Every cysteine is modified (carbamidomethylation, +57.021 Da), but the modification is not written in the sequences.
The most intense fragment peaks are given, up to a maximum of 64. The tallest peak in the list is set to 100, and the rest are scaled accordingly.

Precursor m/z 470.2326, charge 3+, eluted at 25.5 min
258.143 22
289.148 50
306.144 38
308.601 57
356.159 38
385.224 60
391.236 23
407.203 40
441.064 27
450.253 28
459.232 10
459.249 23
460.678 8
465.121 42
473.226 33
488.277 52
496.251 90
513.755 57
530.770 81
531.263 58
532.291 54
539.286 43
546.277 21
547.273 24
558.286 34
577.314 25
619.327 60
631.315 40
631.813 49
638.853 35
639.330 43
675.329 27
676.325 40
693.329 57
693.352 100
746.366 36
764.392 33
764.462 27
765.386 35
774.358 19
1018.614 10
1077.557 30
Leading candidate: MAEANKAFSHFR
Estimated confidence: very strong, 99%
Modified residues: none; Formula: C62H93N19O17S; Monoisotopic mass: 1407.6718 Da; Intensity explained: 34%; Bond coverage: 6 of 11; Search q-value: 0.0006; Protein: Small ribosomal subunit protein uS7 (rpsG, A5FMY4); Residues the ladder does not order: A2-E3, A4-K6, H10-R12
What each peak is:
306.144,internal AFS
385.224,internal ANKA
459.249,y3
530.770,y9-NH3²⁺
539.286,y9²⁺
546.277,y4
639.330,y11²⁺
675.329,y5-H2O
676.325,y5-NH3
693.352,y5
746.366,y6-H2O
764.392,y6
1077.557,y9

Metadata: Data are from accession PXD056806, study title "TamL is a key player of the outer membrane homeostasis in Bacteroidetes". The sample was sourced from Flavobacterium johnsoniae. Conditions of this sample: medium: CYE medium. The protein sample was treated with trypsin for digestion. Source instrument: timsTOF Pro.